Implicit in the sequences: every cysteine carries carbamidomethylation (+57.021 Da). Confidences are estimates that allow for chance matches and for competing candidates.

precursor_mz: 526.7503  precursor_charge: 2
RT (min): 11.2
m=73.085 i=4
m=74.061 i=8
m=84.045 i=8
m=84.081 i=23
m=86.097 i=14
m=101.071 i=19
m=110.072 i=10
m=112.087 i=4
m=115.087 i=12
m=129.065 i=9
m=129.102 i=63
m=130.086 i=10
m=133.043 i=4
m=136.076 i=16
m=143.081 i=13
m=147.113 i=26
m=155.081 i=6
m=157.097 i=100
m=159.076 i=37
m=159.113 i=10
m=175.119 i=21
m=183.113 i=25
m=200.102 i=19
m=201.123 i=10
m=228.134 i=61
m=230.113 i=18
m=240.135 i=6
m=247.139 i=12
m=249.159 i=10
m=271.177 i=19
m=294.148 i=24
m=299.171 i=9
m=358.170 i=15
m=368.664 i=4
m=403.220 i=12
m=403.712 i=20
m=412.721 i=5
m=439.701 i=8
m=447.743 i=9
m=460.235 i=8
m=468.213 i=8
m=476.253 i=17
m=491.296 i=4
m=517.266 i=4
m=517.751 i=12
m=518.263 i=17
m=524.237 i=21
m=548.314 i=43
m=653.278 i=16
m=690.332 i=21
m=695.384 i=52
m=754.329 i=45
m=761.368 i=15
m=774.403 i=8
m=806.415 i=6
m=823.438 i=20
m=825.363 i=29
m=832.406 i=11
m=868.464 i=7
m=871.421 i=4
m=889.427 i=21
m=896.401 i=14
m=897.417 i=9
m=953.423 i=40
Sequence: VGAATETEM(+15.99)K (confidence 99%)
Modified residues: oxidation on M9; Calculated monoisotopic mass: 1051.4856 Da; Precursor error: +0.4 ppm; Measured neutral mass: 1051.486 Da; Residues whose order the peaks leave open: T7-E8
Assignments:
m=73.085 i=4 <unknown>
m=74.061 i=8 <T immonium>
m=84.045 i=8 <E-H2O immonium>
m=84.081 i=23 <K-NH3 immonium>
m=86.097 i=14 <unknown>
m=101.071 i=19 <internal GA-CO>
m=110.072 i=10 <unknown>
m=112.087 i=4 <unknown>
m=115.087 i=12 <internal AA-CO>
m=129.065 i=9 <internal GA>
m=129.102 i=63 <a2>
m=130.086 i=10 <y1-NH3>
m=133.043 i=4 <unknown>
m=136.076 i=16 <unknown>
m=143.081 i=13 <internal AA>
m=147.113 i=26 <y1>
m=155.081 i=6 <unknown>
m=157.097 i=100 <b2>
m=159.076 i=37 <unknown>
m=159.113 i=10 <unknown>
m=175.119 i=21 <unknown>
m=183.113 i=25 <unknown>
m=200.102 i=19 <internal GAA>
m=201.123 i=10 <unknown>
m=228.134 i=61 <b3>
m=230.113 i=18 <unknown>
m=240.135 i=6 <unknown>
m=247.139 i=12 <unknown>
m=249.159 i=10 <unknown>
m=271.177 i=19 <a4>
m=294.148 i=24 <y2>
m=299.171 i=9 <b4>
m=358.170 i=15 <unknown>
m=368.664 i=4 <y6-H2O(2+)>
m=403.220 i=12 <unknown>
m=403.712 i=20 <unknown>
m=412.721 i=5 <unknown>
m=439.701 i=8 <y8-H2O(2+)>
m=447.743 i=9 <unknown>
m=460.235 i=8 <unknown>
m=468.213 i=8 <y9-H2O(2+)>
m=476.253 i=17 <unknown>
m=491.296 i=4 <unknown>
m=517.266 i=4 <unknown>
m=517.751 i=12 <unknown>
m=518.263 i=17 <unknown>
m=524.237 i=21 <y4>
m=548.314 i=43 <unknown>
m=653.278 i=16 <y5>
m=690.332 i=21 <y6-CH4SO>
m=695.384 i=52 <unknown>
m=754.329 i=45 <y6>
m=761.368 i=15 <y7-CH4SO>
m=774.403 i=8 <unknown>
m=806.415 i=6 <unknown>
m=823.438 i=20 <unknown>
m=825.363 i=29 <y7>
m=832.406 i=11 <y8-CH4SO>
m=868.464 i=7 <unknown>
m=871.421 i=4 <unknown>
m=889.427 i=21 <y9-CH4SO>
m=896.401 i=14 <y8>
m=897.417 i=9 <unknown>
m=953.423 i=40 <y9>

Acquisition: Cleaved with trypsin.